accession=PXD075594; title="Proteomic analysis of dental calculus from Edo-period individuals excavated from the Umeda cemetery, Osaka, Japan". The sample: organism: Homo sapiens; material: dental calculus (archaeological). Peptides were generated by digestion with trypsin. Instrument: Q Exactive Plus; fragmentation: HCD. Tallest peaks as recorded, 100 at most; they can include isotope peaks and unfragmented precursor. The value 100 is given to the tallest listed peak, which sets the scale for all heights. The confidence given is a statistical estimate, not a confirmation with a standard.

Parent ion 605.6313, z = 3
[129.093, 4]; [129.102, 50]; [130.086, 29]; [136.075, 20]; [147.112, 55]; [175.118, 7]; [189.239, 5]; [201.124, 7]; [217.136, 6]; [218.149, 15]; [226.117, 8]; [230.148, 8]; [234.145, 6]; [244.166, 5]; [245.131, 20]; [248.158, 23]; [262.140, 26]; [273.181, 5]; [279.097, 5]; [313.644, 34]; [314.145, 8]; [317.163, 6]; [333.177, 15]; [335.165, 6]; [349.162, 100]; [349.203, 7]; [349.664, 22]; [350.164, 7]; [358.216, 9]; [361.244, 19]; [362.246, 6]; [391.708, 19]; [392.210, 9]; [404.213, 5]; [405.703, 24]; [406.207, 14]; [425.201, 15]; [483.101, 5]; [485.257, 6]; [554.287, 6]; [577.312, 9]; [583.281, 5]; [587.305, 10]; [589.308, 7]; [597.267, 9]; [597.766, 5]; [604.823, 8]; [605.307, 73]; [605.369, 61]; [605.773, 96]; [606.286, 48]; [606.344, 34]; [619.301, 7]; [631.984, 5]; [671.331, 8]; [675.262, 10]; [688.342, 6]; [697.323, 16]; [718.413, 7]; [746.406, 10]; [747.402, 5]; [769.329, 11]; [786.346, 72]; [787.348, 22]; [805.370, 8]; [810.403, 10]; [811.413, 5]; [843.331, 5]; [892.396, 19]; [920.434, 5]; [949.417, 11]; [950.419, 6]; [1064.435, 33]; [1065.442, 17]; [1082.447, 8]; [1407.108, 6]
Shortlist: {"RM[+15.9949]GHAGALISGGADTADAK": "99%"}
Mods: oxidation on M2
Chemical formula: C73H123N25O27S
Monoisotopic mass: 1813.8741 Da
Mass error: -1.1 ppm
Bond coverage: 9 of 18
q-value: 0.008
Measured neutral mass: 1813.872 Da
Fragment assignments:
- y1+, 147.112
- y2+, 218.149
- y3+, 333.177
- y4+, 404.213
- y9+, 805.370
- y10+, 892.396
- b6++, 313.644
- b7+, 697.323
- b7++, 349.162
- b8+, 810.403
- b8++, 405.703
- y1-H2O+, 129.102
- y1-NH3+, 130.086
- y2-NH3+, 201.124
- b8-CH4SO+, 746.406
- b6++ 13C, 314.145
- b7++ 13C, 349.664
- b7++ 13C2, 350.164
- b8++ 13C, 406.207
- b8+ 13C, 811.413